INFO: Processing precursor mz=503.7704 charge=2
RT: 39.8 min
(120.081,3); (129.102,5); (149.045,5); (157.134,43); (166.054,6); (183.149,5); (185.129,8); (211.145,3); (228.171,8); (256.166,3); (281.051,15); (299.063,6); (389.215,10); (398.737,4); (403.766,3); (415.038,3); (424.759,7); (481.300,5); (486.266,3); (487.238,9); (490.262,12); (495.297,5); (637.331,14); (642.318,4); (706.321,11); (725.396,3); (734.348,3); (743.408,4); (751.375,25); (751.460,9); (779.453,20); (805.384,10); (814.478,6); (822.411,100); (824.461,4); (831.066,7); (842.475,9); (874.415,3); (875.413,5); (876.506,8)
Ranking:
#1 AIANFTNQK	0.99
Elemental formula: C44H71N13O14 | Theoretical neutral mass: 1005.5243 Da | Bond coverage: 5 of 8 | Organism: Homo sapiens | Precursor neutral mass: 1005.526 Da
Labelled peaks:
(120.081,3) <imm. F>; (129.102,5) <y1-H2O>; (149.045,5) <?>; (157.134,43) <a2>; (166.054,6) <?>; (183.149,5) <?>; (185.129,8) <b2>; (211.145,3) <?>; (228.171,8) <a3>; (256.166,3) <b3>; (281.051,15) <?>; (299.063,6) <?>; (389.215,10) <y3>; (398.737,4) <?>; (403.766,3) <?>; (415.038,3) <?>; (424.759,7) <?>; (481.300,5) <?>; (486.266,3) <?>; (487.238,9) <?>; (490.262,12) <y4>; (495.297,5) <?>; (637.331,14) <y5>; (642.318,4) <?>; (706.321,11) <?>; (725.396,3) <?>; (734.348,3) <y6-NH3>; (743.408,4) <?>; (751.375,25) <y6>; (751.460,9) <?>; (779.453,20) <?>; (805.384,10) <y7-NH3>; (814.478,6) <?>; (822.411,100) <y7>; (824.461,4) <?>; (831.066,7) <?>; (842.475,9) <?>; (874.415,3) <?>; (875.413,5) <?>; (876.506,8) <?>

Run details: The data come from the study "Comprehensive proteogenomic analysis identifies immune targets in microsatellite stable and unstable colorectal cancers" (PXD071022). This one is from Homo sapiens. The peptides under study were measured in the absence of a protease digestion step. Which instrument? Orbitrap Ascend.